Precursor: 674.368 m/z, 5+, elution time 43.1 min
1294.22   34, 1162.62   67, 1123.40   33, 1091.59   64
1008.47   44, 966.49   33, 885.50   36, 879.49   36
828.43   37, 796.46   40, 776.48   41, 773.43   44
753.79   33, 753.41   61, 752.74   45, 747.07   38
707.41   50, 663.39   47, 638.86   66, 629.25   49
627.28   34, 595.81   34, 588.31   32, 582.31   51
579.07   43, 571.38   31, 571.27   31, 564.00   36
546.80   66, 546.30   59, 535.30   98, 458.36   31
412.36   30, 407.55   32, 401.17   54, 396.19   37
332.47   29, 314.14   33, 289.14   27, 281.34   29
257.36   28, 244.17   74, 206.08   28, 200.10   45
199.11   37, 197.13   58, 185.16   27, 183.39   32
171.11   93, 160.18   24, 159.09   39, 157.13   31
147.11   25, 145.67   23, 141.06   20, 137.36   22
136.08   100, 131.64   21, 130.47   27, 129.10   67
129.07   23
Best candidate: GKTDLISVAVEPTDSPVIAQALAGEEIKPGPHK (90%)
Theoretical neutral mass: 3366.8035 Da
Share of listed intensity explained: 30%
Bond coverage: 9 of 32
Protein match: Cysteine synthase A (cysK, P0ABK6)
Residues: 194-226
Protein's organism: Escherichia coli
Measured neutral mass: 3366.804 Da
Labelled peaks: 535.30 = y5, 1162.62 = y11, 129.10 = y1-H2O, 546.80 = y10++ isotope, 1091.59 = y10, 546.30 = y10++, 401.17 = internal-PTDS, 663.39 = y6, 773.43 = y15++, 776.48 = y7, 796.46 = b8-H2O, 885.50 = b9, 879.49 = y17++, 314.14 = internal-PTD, 147.11 = y1

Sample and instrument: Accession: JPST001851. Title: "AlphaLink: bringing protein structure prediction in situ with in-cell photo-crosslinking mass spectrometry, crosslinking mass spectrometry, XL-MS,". Material from Escherichia coli was analysed. Photo-leucine labelled E. coli UV-crosslinked in cells; membrane enrichment, SDS-PAGE in-gel trypsin digestion, SCX then SEC fractionation; C18 nanoLC on Orbitrap Fusion Lumos, DDA, decision-tree HCD, Orbitrap MS2. Conditions of this sample: run type: fraction series; strain: K12; material: cells; treatment: photo-leucine labelling and in-cell UV crosslinking; dose: 0.75 mM photo-leucine; time: 22 h growth; medium: M9 minimal medium with 0.2% glucose; extract: membrane fraction, crosslinked peptides enriched by SCX and SEC; fraction: SCX20_SEC6. Proteolysis: trypsin. Instrument of acquisition: Orbitrap Fusion Lumos.